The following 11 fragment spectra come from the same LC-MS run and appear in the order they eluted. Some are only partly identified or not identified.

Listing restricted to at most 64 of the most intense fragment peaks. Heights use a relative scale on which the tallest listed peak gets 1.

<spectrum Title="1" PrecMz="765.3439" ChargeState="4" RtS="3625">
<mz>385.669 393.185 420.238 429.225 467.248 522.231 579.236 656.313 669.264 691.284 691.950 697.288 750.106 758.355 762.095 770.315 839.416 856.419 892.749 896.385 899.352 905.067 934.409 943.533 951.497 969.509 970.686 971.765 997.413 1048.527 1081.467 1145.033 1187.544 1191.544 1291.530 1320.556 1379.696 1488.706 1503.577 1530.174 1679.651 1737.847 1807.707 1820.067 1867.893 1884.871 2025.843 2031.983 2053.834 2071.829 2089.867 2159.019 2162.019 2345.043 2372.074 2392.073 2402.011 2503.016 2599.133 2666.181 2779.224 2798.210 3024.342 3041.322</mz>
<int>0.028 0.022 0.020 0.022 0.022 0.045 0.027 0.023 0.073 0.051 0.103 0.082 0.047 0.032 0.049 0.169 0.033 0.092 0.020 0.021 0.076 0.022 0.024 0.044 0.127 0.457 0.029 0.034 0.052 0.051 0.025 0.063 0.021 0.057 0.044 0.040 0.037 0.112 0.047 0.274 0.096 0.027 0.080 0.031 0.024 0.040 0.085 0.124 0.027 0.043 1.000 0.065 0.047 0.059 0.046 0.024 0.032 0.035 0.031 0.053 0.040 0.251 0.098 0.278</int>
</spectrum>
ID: FLSNGHVTIPGQQDKDM[+15.9949]FQETMEAM[+31.9898]R
Estimated confidence: very low, 20%
Next best: FLSNGHVTIPGQQDKDM[+15.9949]FQETM[+31.9898]EAMR - very low, 20%; anything else - low, 60%
These differ only in where the modification sits.
Neutral mass: 3057.346 Da
Marked peaks, taking the likeliest candidate: 669.264 -> y5 | 770.315 -> y6 | 385.669 -> y6++ | 899.352 -> y7 | 1679.651 -> y13 | 1807.707 -> y14 | 2089.867 -> y17 | 697.288 -> y17+++ | 2798.210 -> y24 | 656.313 -> b6 | 856.419 -> b8 | 969.509 -> b9 | 1379.696 -> b13 | 1737.847 -> b16 | 1884.871 -> b17 | 2031.983 -> b18 | 1145.033 -> b20++ | 579.236 -> y9-NH3++ | 2025.843 -> y17-CH4SO | 2071.829 -> y17-H2O | 839.416 -> b8-NH3 | 951.497 -> b9-H2O | 2372.074 -> b21-H2O

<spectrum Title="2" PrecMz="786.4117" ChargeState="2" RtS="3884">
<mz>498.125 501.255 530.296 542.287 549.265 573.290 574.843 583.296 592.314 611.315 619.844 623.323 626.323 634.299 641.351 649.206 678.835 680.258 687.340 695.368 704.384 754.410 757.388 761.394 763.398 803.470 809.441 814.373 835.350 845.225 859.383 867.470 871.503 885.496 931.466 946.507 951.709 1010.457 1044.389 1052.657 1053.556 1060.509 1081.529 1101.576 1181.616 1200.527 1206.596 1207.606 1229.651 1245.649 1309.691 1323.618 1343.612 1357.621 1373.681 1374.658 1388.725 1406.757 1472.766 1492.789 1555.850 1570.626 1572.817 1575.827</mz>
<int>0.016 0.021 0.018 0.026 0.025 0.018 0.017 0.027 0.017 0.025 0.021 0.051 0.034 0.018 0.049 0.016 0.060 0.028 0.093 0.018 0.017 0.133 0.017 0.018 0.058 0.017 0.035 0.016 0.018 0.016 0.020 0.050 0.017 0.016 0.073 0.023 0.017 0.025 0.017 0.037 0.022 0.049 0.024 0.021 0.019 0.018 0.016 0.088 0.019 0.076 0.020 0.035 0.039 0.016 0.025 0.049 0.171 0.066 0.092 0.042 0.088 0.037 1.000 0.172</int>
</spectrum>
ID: VVQGKEPAHLM[+15.9949]SLF
Estimated confidence: high, 99%
Molecular formula: C71H114N18O20S
Share of listed intensity explained: 34%
Neutral mass: 1570.809 Da
Residues whose order the peaks leave open: G4-K5, P7-A8, M11-L13
Marked peaks: 626.323 -> y5 | 931.466 -> y8 | 1060.509 -> y9 | 1245.649 -> y11 | 623.323 -> y11++ | 1373.681 -> y12 | 687.340 -> y12++ | 1472.766 -> y13 | 641.351 -> b6 | 809.441 -> b8 | 946.507 -> b9 | 530.296 -> b10++ | 1406.757 -> b13 | 867.470 -> y8-CH4SO | 1309.691 -> y12-CH4SO | 678.835 -> y12-NH3++ | 1229.651 -> b12-CH4SO | 1388.725 -> b13-H2O | 695.368 -> b13-NH3++ | 754.410 -> precursor-CH4SO++

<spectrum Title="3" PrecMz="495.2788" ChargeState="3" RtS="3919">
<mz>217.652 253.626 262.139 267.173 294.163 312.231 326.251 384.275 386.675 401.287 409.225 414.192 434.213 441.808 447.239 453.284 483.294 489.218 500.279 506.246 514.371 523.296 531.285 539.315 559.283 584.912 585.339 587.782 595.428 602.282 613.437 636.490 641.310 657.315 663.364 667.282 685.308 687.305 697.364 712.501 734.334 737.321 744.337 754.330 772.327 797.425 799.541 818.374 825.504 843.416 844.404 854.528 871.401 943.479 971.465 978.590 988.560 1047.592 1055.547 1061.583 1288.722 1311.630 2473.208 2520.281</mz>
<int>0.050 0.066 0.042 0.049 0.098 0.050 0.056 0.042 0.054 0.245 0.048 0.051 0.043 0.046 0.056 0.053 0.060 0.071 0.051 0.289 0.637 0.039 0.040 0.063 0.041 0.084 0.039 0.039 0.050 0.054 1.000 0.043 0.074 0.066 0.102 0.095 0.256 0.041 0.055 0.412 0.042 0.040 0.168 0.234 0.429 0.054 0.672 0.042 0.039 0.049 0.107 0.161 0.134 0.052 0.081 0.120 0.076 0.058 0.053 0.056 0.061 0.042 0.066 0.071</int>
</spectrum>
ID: none found
Neutral mass: 1482.815 Da

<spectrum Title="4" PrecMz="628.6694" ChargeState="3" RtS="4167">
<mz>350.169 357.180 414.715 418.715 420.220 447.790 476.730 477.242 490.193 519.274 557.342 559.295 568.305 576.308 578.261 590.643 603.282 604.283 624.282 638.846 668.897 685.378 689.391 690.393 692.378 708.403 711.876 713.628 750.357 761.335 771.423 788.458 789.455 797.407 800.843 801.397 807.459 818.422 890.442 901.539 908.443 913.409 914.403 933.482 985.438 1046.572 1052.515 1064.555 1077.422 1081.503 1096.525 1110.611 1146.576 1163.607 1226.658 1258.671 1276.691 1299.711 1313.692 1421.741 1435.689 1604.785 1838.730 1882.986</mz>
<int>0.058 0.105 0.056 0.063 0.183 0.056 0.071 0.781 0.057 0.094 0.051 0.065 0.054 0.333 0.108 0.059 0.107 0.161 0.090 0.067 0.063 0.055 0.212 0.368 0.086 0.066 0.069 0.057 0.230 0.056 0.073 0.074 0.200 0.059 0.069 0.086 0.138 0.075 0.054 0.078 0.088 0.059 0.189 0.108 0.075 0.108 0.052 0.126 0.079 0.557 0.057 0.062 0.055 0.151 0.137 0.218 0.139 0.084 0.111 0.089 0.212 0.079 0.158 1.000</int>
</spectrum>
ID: [+27.9949]-M[+15.9949]DKAKIHDIVLVGGSTR
Estimated confidence: very low, 20%
Next best: M[+15.9949]DK[+27.9949]AKIHDIVLVGGSTR - very low, 15%; anything else - medium, 65%
These differ only in where the modification sits.
Neutral mass: 1882.986 Da
Marked peaks, taking the likeliest candidate: 420.220 -> y4 | 477.242 -> y5 | 576.308 -> y6 | 689.391 -> y7 | 788.458 -> y8 | 901.539 -> y9 | 490.193 -> b4 | 1096.525 -> b9 | 771.423 -> y8-NH3 | 568.305 -> y11-H2O++ | 357.180 -> b6-H2O++

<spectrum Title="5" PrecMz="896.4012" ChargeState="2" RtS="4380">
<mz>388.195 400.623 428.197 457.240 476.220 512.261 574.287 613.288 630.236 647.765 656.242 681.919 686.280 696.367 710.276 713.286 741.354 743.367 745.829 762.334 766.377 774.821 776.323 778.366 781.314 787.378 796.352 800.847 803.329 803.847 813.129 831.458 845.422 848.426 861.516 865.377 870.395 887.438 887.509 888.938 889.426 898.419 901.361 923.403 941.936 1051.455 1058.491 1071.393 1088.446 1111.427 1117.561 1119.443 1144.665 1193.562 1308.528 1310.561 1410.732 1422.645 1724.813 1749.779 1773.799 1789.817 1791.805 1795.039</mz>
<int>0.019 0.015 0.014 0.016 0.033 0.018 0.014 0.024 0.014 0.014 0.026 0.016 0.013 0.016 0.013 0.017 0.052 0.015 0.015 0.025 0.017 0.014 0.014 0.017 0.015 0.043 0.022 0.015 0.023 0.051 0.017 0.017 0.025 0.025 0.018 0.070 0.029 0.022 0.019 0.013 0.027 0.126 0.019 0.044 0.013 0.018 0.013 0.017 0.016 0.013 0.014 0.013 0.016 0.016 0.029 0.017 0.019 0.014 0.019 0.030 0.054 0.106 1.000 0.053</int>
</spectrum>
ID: APW[+15.9949]IEQEGPEYWDR
Estimated confidence: very low, 30%
Next best: AP[+15.9949]WIEQEGPEYWDR - very low, 10%; anything else - low, 60%
These differ only in where the modification sits.
Neutral mass: 1790.788 Da
Marked peaks, taking the likeliest candidate: 476.220 -> y3 | 865.377 -> y6 | 1051.455 -> y8 | 1308.528 -> y10 | 613.288 -> b5 | 741.354 -> b6 | 870.395 -> b7 | 803.847 -> y12-NH3++

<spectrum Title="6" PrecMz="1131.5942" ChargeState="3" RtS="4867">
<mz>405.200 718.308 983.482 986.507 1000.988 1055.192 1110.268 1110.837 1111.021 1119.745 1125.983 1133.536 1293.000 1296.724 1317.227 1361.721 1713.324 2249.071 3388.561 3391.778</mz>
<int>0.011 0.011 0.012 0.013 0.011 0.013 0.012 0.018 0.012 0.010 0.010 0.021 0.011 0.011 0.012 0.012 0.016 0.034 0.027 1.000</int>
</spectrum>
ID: VM[+15.9949]QQQQQTTQQQLPQKVQAQVIQETIVPK at M+1
Estimated confidence: very low, 15%
Next best: VM[+15.9949]QQQQ[+0.9840]QTTQQQLPQKVQAQVIQETIVPK - very low, 10%; VM[+15.9949]QQ[+0.9840]QQQTTQQQLPQKVQAQVIQETIVPK - very low, 5%; VM[+15.9949]Q[+0.9840]QQQQTTQQQLPQKVQAQVIQETIVPK - very low, 5%; anything else - medium, 65%
Neutral mass: 3391.761 Da (M+1 peak)
Marked peaks, taking the likeliest candidate: 1317.227 -> y23++

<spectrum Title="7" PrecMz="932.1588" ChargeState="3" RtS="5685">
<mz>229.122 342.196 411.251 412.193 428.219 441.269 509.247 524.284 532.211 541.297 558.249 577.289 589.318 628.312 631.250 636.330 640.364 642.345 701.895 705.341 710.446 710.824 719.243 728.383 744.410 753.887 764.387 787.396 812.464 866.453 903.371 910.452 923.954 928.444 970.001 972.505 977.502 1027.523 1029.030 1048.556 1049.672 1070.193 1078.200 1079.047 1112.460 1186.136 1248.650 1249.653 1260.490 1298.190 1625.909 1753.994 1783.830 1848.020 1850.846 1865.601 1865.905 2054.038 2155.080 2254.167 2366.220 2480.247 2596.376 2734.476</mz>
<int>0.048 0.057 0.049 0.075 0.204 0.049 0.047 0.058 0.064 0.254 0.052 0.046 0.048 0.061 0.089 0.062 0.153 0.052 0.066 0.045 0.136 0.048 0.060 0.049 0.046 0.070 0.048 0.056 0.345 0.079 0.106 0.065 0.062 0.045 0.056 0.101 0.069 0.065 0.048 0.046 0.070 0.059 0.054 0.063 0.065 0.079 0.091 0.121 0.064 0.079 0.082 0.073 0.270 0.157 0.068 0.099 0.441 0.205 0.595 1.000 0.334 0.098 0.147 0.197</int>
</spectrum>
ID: AQVEIVTDGEEP[+15.9949]AEM[+15.9949]IQVLGPKPALK
Estimated confidence: very low, 35%
Next best: anything else - medium, 65%
Neutral mass: 2793.455 Da
Marked peaks: 710.446 -> y7 | 812.464 -> y15++ | 970.001 -> y18++ | 2054.038 -> y19 | 1027.523 -> y19++ | 2155.080 -> y20 | 2254.167 -> y21 | 1248.650 -> y23++ | 1298.190 -> y24++ | 428.219 -> b4 | 541.297 -> b5 | 640.364 -> b6 | 441.269 -> int(VEIV)

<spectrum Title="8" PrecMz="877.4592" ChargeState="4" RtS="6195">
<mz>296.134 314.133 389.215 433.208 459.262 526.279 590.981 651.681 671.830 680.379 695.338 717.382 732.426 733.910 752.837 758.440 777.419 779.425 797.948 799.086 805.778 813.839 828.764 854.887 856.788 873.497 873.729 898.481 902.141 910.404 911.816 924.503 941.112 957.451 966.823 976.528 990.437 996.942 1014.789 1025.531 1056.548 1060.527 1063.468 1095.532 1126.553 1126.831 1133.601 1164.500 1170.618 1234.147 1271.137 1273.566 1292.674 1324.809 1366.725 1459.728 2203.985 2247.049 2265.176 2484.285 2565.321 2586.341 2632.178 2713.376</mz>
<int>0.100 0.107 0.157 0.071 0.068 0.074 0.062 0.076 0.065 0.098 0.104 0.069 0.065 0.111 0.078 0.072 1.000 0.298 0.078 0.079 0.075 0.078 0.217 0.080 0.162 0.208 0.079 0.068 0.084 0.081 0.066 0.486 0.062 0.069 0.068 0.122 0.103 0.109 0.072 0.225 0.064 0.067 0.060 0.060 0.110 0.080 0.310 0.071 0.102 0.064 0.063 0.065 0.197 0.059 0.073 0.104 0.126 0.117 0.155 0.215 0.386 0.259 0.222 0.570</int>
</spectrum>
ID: not identified
Neutral mass: 3505.808 Da

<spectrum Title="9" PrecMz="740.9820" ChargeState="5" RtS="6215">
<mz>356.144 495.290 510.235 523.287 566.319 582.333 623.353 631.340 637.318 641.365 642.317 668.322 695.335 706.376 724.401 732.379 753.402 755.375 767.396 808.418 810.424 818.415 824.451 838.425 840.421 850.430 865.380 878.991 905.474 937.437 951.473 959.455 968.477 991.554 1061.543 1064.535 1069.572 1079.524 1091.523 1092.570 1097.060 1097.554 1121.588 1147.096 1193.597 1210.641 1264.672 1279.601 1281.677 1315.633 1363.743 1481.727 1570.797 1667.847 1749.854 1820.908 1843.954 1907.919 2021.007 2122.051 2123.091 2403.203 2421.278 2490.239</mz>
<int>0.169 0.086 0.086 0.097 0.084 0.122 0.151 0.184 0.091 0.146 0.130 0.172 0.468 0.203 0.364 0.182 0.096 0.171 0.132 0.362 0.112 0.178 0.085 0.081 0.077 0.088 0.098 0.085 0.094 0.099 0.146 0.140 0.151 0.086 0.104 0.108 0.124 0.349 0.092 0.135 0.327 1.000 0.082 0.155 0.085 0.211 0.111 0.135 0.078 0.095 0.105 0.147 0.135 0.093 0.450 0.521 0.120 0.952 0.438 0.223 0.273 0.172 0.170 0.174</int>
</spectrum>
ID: QSKPVTTPEEIAQVATISAN[+0.9840]GDKEIGNIISDAM[+15.9949]KK
Estimated confidence: low, 55%
Next best: QSKPVTTPEEIAQVATISANGDKEIGN[+0.9840]IISDAM[+15.9949]KK - very low, 5%; anything else - low, 40%
These differ only in where the modification sits.
Neutral mass: 3699.874 Da
Marked peaks, taking the likeliest candidate: 695.335 -> y6 | 808.418 -> y7 | 1092.570 -> y10 | 1749.854 -> y16 | 1820.908 -> y17 | 1907.919 -> y18 | 2021.007 -> y19 | 2122.051 -> y20 | 1061.543 -> y20++ | 1097.060 -> y21++ | 641.365 -> b6 | 1097.554 -> b10 | 1210.641 -> b11 | 1281.677 -> b12 | 631.340 -> y6-CH4SO | 2403.203 -> y23-NH3 | 523.287 -> b5-NH3 | 623.353 -> b6-H2O | 724.401 -> b7-H2O | 951.473 -> b9-NH3 | 1079.524 -> b10-H2O | 1193.597 -> b11-NH3 | 356.144 -> int(PEE) | 668.322 -> int(PEEIAQ)

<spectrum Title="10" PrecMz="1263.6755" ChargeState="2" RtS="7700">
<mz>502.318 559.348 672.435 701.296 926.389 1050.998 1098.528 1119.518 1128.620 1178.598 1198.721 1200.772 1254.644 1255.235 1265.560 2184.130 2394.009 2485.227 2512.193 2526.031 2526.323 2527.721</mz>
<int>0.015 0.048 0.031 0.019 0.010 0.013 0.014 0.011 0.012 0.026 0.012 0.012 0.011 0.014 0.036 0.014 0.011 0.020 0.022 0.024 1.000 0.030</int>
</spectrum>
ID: VATAQDDITGD[-18.0106]GTTSNVLIIGELLK
Estimated confidence: very low, 10%
Next best: VATAQDDITGDGT[-18.0106]TSNVLIIGELLK - very low, 10%; VATAQDDITGDGTT[-18.0106]SNVLIIGELLK - very low, 10%; VATAQDDIT[-18.0106]GDGTTSNVLIIGELLK - very low, 10%; anything else - low, 60%
These differ only in where the modification sits.
Neutral mass: 2525.336 Da
Marked peaks, taking the likeliest candidate: 502.318 -> y4 | 559.348 -> y5 | 672.435 -> y6 | 1198.721 -> y11 | 2184.130 -> y21 | 1178.598 -> y23++ | 701.296 -> b7 | 1254.644 -> precursor-H2O++ | 2526.323 -> precursor

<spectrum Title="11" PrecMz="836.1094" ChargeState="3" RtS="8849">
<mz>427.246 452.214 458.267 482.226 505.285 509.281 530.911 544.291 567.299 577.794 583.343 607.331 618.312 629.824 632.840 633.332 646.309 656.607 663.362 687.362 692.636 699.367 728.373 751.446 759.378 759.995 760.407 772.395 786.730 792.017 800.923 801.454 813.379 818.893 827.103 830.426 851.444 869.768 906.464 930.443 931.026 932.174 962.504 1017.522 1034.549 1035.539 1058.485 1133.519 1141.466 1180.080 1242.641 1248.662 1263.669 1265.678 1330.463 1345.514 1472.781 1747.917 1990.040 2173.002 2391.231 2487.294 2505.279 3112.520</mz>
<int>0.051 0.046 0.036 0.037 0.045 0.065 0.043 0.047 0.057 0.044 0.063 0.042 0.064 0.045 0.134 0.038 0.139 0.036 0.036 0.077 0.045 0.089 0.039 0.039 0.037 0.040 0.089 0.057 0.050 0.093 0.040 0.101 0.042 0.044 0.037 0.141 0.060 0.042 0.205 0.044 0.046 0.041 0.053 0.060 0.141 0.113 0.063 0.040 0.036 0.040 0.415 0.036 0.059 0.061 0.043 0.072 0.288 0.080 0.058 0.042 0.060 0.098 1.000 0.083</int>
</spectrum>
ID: LLNNKFAS[-18.0106]FIDKVQFLEQQNK
Estimated confidence: very low, 25%
Next best: LLNNKFASFID[-18.0106]KVQFLEQQNK - very low, 10%; anything else - medium, 65%
These differ only in where the modification sits.
Neutral mass: 2505.306 Da
Marked peaks, taking the likeliest candidate: 646.309 -> y5 | 906.464 -> y7 | 567.299 -> y9++ | 962.504 -> y16++ | 801.454 -> b7 | 509.281 -> b9++ | 931.026 -> b16++ | 1990.040 -> b17 | 1472.781 -> y12-NH3

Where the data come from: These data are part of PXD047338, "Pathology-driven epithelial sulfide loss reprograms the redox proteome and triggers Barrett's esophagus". Source organism: Homo sapiens. Conditions of this sample: material: esophageal biopsy. Digestion of the proteins employed trypsin. The mass spectrometer used for acquisition was timsTOF Pro 2.